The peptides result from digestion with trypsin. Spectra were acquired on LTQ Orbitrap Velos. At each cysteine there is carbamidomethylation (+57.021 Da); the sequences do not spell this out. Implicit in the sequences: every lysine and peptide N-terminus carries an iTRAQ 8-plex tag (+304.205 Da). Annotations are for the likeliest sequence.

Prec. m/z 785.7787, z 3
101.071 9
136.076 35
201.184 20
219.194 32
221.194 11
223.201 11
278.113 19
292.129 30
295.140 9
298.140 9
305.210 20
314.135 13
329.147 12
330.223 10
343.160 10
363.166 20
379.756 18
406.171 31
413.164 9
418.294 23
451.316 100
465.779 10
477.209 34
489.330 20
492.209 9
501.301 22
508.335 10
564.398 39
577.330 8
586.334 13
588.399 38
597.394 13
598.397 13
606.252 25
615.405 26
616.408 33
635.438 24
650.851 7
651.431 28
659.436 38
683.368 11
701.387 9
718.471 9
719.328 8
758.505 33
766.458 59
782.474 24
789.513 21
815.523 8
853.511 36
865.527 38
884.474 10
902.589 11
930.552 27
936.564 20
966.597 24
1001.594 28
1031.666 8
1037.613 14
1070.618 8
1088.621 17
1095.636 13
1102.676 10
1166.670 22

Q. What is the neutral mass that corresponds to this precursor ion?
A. First m/z − 1.00728, then × 3: 2354.314 Da.

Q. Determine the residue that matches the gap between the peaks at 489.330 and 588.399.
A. The spacing of 99.069 matches valine (V), whose residue mass is 99.068.

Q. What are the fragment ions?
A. y1 +K = 451.316 | y2 +L = 564.398 | y3 +S = 651.431 | y4 +D = 766.458 | y5 +V = 865.527 | y6 +A = 936.564 | y7 +T = 1037.613 | b1 +I = 418.294 | b2 +A = 489.330 | b3 +V = 588.399 | b4 +A = 659.436 | b5 +V = 758.505 | b6 +G = 815.523 | b7 +D = 930.552 | b8 +A = 1001.594 | b9 +S = 1088.621 | b9-H2O = 1070.618 | AVGD internal = 343.160 | tag ion = 305.210

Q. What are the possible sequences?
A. IAVAVGDASTETAVDSLK - 0.99

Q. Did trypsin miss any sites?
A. Zero missed sites.

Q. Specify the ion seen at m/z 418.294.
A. m/z 418.294 is b1: the first residue (I), charge 1+.

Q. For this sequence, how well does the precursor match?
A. -0.5 ppm, based on a calculated m/z of 785.7791.